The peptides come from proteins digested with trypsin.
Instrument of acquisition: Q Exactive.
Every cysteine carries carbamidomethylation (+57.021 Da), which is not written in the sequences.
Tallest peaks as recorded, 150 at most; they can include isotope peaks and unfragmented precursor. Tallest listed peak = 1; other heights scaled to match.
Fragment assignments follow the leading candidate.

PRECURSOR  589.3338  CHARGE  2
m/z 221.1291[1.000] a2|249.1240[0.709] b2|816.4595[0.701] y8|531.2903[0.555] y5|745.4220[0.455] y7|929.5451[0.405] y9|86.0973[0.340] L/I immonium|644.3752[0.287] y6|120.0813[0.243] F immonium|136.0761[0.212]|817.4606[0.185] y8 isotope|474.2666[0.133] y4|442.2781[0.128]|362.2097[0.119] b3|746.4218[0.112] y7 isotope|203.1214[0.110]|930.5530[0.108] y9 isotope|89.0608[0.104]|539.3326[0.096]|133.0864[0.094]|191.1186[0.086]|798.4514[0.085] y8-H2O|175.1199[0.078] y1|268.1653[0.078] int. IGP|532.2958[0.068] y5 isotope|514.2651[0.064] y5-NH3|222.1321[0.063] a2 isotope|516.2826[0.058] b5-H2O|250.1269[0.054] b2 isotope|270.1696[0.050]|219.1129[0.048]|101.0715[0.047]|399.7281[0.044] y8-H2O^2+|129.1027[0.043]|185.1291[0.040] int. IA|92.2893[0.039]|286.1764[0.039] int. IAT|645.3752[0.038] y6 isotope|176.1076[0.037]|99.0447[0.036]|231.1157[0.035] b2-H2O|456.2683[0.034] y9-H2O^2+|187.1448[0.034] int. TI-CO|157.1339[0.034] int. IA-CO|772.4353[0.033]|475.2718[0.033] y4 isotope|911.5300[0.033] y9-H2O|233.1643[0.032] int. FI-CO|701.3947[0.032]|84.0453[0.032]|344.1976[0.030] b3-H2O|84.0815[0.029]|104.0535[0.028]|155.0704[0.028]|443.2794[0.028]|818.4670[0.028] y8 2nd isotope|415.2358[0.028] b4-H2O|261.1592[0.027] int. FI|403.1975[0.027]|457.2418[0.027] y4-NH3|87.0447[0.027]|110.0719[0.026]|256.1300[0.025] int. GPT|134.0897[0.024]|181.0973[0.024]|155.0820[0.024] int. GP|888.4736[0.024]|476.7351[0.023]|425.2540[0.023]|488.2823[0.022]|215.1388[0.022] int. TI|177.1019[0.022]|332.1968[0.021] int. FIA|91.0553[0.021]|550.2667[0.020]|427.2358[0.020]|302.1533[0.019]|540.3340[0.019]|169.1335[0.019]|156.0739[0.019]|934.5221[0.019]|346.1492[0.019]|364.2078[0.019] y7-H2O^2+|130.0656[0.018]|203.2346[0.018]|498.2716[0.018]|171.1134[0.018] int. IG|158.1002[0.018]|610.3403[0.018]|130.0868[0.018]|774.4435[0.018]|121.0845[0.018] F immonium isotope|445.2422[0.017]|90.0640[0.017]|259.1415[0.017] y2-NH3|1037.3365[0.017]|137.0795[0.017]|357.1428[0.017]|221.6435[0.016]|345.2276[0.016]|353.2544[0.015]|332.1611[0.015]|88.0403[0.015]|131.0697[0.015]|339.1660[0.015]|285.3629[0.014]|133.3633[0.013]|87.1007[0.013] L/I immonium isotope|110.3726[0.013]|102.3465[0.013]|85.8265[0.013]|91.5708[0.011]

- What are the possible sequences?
  TFIATIGPTTR
Confidence: confident, 99%

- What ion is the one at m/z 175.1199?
  m/z 175.1199 represents y1, namely the last residue (R), charge 1+.

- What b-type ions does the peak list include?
  b2 and b3.

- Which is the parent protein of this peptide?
  Tetrapyrrole biosynthesis uroporphyrinogen III synthase domain-containing protein (FUG_LOCUS356387, A0A2H3GIJ2, Gibberella zeae), residues 276 to 286.

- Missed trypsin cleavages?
  No.